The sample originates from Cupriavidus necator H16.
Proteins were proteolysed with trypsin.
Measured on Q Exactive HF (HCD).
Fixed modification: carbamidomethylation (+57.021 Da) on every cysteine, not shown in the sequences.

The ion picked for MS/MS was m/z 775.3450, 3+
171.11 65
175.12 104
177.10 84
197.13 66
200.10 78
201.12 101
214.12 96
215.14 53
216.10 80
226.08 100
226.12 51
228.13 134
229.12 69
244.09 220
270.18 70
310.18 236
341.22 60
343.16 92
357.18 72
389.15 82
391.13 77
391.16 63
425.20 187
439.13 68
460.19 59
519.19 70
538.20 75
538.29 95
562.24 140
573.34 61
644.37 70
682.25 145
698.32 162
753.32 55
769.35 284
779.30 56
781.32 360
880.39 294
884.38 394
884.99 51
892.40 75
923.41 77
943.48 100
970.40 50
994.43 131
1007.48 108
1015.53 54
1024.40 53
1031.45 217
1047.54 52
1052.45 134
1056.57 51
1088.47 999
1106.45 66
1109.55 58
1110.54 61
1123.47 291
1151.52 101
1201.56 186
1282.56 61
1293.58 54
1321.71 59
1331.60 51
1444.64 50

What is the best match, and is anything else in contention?
DKCDYVVNELGFDACIDYK [secure, 99%]

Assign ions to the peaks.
[(310.18, "y2"), (425.20, "y3"), (538.29, "y4"), (698.32, "y5"), (769.35, "y6"), (884.38, "y7"), (1031.45, "y8"), (1088.47, "y9"), (1201.56, "y10"), (1444.64, "y12"), (519.19, "b4"), (682.25, "b5"), (781.32, "b6"), (880.39, "b7"), (994.43, "b8"), (1123.47, "b9"), (562.24, "b9^2+"), (1293.58, "b11"), (226.12, "b2-18"), (1106.45, "b9-17"), (753.32, "a6"), (171.11, "internal-LG"), (201.12, "internal-ID-28"), (214.12, "internal-VN"), (216.10, "internal-NE-28"), (226.08, "internal-NE-18"), (229.12, "internal-ID"), (244.09, "internal-NE"), (343.16, "internal-VNE"), (357.18, "internal-NEL"), (389.15, "internal-CID"), (439.13, "internal-CDY"), (460.19, "internal-DACI"), (538.20, "internal-CDYV")]

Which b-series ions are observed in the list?
b4, b5, b6, b7, b8, b9 and b11.

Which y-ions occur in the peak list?
y2, y3, y4, y5, y6, y7, y8, y9, y10 and y12.